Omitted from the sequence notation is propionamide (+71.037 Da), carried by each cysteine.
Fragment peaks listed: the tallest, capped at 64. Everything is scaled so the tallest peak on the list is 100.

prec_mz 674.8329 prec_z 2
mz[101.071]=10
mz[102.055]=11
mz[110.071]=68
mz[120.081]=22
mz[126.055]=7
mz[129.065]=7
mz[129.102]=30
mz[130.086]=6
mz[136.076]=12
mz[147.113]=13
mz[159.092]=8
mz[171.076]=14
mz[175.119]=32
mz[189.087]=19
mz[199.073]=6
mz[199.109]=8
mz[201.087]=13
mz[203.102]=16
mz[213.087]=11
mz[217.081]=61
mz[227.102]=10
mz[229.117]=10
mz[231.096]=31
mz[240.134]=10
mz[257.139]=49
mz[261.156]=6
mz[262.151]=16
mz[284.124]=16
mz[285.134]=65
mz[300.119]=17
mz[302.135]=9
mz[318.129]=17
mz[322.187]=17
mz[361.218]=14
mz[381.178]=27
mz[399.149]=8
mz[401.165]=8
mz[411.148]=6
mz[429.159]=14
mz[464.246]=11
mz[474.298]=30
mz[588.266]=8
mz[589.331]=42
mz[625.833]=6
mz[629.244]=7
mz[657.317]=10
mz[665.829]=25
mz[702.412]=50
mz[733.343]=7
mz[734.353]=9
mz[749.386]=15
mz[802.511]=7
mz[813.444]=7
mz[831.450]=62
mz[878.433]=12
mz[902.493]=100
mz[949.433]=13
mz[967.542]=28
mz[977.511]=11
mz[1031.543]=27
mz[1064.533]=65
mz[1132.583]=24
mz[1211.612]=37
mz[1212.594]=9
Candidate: TDTEAELDLVSR (0.99)
Modified residues: none
Monoisotopic mass: 1347.6518 Da
Precursor error: -0.4 ppm
Bonds covered: 10 of 11
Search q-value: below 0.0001
From protein: C-1-tetrahydrofolate synthase, cytoplasmic (MTHFD1, A4FUD0)
Measured neutral mass: 1347.651 Da
Stretches of unproven order: T1-D2
Fragment ions:
mz[101.071]=10 <unassigned>
mz[102.055]=11 <Imm-E>
mz[110.071]=68 <unassigned>
mz[120.081]=22 <unassigned>
mz[126.055]=7 <unassigned>
mz[129.065]=7 <unassigned>
mz[129.102]=30 <unassigned>
mz[130.086]=6 <unassigned>
mz[136.076]=12 <unassigned>
mz[147.113]=13 <unassigned>
mz[159.092]=8 <unassigned>
mz[171.076]=14 <unassigned>
mz[175.119]=32 <y1>
mz[189.087]=19 <a2>
mz[199.073]=6 <b2-H2O>
mz[199.109]=8 <unassigned>
mz[201.087]=13 <internal EA>
mz[203.102]=16 <internal TE-CO>
mz[213.087]=11 <internal TE-H2O>
mz[217.081]=61 <b2>
mz[227.102]=10 <unassigned>
mz[229.117]=10 <internal LD>
mz[231.096]=31 <internal TE>
mz[240.134]=10 <unassigned>
mz[257.139]=49 <unassigned>
mz[261.156]=6 <unassigned>
mz[262.151]=16 <y2>
mz[284.124]=16 <internal TEA-H2O>
mz[285.134]=65 <unassigned>
mz[300.119]=17 <b3-H2O>
mz[302.135]=9 <internal TEA>
mz[318.129]=17 <b3>
mz[322.187]=17 <unassigned>
mz[361.218]=14 <y3>
mz[381.178]=27 <unassigned>
mz[399.149]=8 <unassigned>
mz[401.165]=8 <unassigned>
mz[411.148]=6 <unassigned>
mz[429.159]=14 <b4-H2O>
mz[464.246]=11 <unassigned>
mz[474.298]=30 <y4>
mz[588.266]=8 <unassigned>
mz[589.331]=42 <y5>
mz[625.833]=6 <unassigned>
mz[629.244]=7 <b6-H2O>
mz[657.317]=10 <unassigned>
mz[665.829]=25 <precursor-H2O 2+>
mz[702.412]=50 <y6>
mz[733.343]=7 <unassigned>
mz[734.353]=9 <unassigned>
mz[749.386]=15 <unassigned>
mz[802.511]=7 <unassigned>
mz[813.444]=7 <y7-H2O>
mz[831.450]=62 <y7>
mz[878.433]=12 <unassigned>
mz[902.493]=100 <y8>
mz[949.433]=13 <unassigned>
mz[967.542]=28 <unassigned>
mz[977.511]=11 <unassigned>
mz[1031.543]=27 <y9>
mz[1064.533]=65 <unassigned>
mz[1132.583]=24 <y10>
mz[1211.612]=37 <unassigned>
mz[1212.594]=9 <unassigned>

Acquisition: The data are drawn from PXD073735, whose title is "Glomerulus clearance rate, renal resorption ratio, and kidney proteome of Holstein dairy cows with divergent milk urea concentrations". Sample from Bos taurus. Experimental condition: strain: German Holstein; material: kidney cortex and medulla; medium: total mixed ration, 15% crude protein. The peptides result from digestion with trypsin. MS instrument: Q Exactive HF.